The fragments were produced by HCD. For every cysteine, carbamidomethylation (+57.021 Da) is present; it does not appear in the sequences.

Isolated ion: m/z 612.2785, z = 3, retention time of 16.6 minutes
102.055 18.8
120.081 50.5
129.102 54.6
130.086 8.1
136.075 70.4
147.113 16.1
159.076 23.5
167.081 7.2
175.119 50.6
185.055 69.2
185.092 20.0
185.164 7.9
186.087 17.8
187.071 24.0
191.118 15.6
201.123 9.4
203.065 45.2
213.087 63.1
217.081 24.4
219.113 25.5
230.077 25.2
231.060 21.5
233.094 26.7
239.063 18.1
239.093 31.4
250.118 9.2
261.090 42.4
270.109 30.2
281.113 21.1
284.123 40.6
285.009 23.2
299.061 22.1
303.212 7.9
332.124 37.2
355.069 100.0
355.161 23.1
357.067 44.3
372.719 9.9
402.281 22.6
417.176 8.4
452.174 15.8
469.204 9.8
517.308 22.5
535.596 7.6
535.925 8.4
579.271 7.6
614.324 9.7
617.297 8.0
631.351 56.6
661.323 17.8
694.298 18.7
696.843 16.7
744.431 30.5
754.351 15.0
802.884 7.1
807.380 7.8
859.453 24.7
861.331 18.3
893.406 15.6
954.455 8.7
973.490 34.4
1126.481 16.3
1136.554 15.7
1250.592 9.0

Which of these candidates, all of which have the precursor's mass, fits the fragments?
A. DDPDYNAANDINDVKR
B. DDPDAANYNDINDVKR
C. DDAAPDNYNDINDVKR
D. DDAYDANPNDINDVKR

It's B: DDPDAANYNDINDVKR. Ion matches (b and y): 13 for A, 16 for B, 13 for C and 11 for D.

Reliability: 99%
Peak assignments: immonium Y at 136.075, y1 at 175.119, a2 at 203.065, b2 at 231.060, internal PDA at 284.123, y2 at 303.212, internal PDAA at 355.161, y6²⁺ at 372.719, y3 at 402.281, internal PDAAN at 469.204, y4 at 517.308, y5-NH3 at 614.324, y10-NH3²⁺ at 617.297, y5 at 631.351, y11²⁺ at 661.323, y12²⁺ at 696.843, y6 at 744.431, y13²⁺ at 754.351, y14²⁺ at 802.884, y7 at 859.453, y8 at 973.490, y9 at 1136.554, y10 at 1250.592